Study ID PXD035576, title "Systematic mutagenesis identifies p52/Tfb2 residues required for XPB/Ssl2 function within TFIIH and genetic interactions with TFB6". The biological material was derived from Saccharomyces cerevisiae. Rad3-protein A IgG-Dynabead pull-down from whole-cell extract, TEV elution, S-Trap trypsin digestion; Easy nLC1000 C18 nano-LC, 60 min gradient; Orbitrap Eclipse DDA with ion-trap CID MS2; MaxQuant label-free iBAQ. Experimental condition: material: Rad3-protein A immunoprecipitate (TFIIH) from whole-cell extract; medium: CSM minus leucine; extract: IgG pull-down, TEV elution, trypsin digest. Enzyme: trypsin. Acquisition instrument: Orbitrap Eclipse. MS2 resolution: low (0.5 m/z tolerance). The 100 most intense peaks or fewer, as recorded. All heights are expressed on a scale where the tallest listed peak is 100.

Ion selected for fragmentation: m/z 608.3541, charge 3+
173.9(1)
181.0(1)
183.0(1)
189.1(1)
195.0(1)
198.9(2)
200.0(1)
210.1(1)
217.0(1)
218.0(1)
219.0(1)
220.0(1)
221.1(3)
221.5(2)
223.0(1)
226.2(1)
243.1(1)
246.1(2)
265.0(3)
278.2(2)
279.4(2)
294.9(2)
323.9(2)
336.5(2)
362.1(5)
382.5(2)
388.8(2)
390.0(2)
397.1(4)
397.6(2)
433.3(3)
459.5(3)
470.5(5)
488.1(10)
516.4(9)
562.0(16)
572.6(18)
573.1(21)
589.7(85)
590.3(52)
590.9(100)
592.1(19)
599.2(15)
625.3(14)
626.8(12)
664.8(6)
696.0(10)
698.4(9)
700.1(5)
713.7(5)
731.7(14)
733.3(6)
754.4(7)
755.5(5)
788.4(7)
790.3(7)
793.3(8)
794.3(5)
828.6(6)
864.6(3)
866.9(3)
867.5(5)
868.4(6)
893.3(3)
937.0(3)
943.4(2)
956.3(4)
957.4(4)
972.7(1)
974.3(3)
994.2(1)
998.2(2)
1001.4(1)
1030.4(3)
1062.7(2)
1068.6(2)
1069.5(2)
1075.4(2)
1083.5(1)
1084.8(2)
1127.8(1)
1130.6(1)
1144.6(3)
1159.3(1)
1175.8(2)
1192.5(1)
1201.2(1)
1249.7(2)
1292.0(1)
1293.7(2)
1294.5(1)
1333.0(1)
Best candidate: MLLLGLLIYNFVAGSAK (0.90)
Modified residues: none
Elemental formula: C87H143N19O21S
Calculated mass: 1822.0427 Da
Precursor error: -1.2 ppm
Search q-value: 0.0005
Source protein: Endoplasmic reticulum membrane protein complex subunit 10 (EMC10, Q12025)
Location: 175-191
Protein's organism: Saccharomyces cerevisiae
Residues whose order the peaks leave open: M1-L3, L4-L7, F11-V12, G14-K17
Peaks accounted for: y4 362.1 | y8 2+ 397.1 | y5 433.3 | b10 2+ 573.1 | b12 2+ 696.0 | b13 2+ 731.7 | y14 2+ 733.3 | b7 754.4 | y8 793.3 | y8 iso1 794.3 | b8 867.5 | y9 956.3 | b9 1030.4 | y10 1069.5 | b10 1144.6